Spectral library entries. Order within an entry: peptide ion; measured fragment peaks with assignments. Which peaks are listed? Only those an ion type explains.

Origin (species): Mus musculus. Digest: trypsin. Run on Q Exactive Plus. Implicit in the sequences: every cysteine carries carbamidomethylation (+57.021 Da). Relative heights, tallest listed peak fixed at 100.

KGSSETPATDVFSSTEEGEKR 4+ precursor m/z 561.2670
171.076 [29](internal ST-H2O) 175.119 [87](y1) 189.086 [25](internal ST) 207.112 [19](internal FS-CO) 217.081 [31](internal SE) 235.107 [23](internal FS)
303.214 [46](y2) 385.171 [25](internal PATD) 489.227 [33](b5) 511.740 [26](y9++) 572.267 [53](b6-H2O) 585.273 [41](y10++)
590.277 [100](b6) 618.320 [43](y5) 634.807 [10](y11++) 747.361 [50](y6) 758.369 [47](b8) 848.407 [32](y7)
935.440 [65](y8) 956.426 [11](b10-H2O) 974.435 [59](b10) 1022.470 [73](y9) 1169.544 [35](y10)
Chance of being right: 0.99